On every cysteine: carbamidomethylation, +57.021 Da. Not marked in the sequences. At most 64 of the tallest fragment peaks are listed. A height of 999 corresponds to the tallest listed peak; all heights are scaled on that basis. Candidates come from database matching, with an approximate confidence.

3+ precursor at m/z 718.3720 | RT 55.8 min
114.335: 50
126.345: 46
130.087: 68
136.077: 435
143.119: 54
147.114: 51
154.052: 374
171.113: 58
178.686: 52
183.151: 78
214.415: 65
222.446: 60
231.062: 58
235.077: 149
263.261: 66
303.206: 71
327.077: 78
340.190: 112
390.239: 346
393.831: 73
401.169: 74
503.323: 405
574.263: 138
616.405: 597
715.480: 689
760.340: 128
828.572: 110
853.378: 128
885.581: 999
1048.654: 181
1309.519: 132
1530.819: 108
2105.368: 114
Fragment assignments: 147.114 = y1 +K, 303.206 = y3 +GV, 390.239 = y4 +S, 503.323 = y5 +L, 616.405 = y6 +L, 715.480 = y7 +V, 828.572 = y8 +I, 885.581 = y9 +G, 1048.654 = y10 +Y, 235.077 = b2 +SM[Oxidation], 574.263 = b5 +PLE, 760.340 = b6 +W, 130.087 = y1-NH3, 143.119 = int(GI-CO), 171.113 = int(GI), 340.190 = int(PLE), 136.077 = imm(Y)
Ranking: {"SM[Oxidation]PLEWEDTYGIVLLSGVK": "99%"}
PTMs: oxidation on M2; Calculated monoisotopic mass: 2152.0762 Da; Mass error: +8.3 ppm; Explained intensity: 75%; Cleavages seen: 12 of 18; Protein match: Tumor necrosis factor ligand superfamily member 6 (FASLG, P48023); Residues: 157-175; Organism: Homo sapiens

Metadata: Taxon: Homo sapiens. Peptides were produced with trypsin as the protease. Method used for fragmentation: HCD.